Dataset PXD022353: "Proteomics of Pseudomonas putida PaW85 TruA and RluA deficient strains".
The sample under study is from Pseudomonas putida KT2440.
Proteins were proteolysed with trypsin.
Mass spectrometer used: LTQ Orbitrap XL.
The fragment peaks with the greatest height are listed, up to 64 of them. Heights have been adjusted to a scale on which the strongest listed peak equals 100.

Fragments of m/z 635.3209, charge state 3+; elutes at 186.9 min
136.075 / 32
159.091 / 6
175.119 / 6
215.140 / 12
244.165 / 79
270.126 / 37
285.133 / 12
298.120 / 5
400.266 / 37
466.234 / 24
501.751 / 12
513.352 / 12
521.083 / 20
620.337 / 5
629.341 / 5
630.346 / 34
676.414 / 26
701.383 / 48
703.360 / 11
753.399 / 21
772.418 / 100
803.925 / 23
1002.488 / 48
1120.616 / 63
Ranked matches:
1. (-17.03)-QWTTFHPEFAYLPRK - confident
PTMs: cyclisation to pyroglutamate on the N-terminus
Calculated mass: 1902.9417 Da
Mass error: -0.4 ppm
Explained intensity: 42%
Bond coverage: 7 of 14
Protein match: Sulphite reductase hemoprotein, beta subunit (cysI, Q88KB9)
Position in protein: 151-165
Order taken from the database: Q1-W2, T4-F5, P7-A10, P13-K15
Peak annotations: 136.08 immonium Y, 159.09 immonium W, 270.13 a2, 285.13 int FH, 298.12 b2, 400.27 y3, 513.35 y4, 620.34 y10-H2O++, 629.34 y10++, 676.41 y5, 753.40 y12++, 803.93 y13++, 1120.62 y9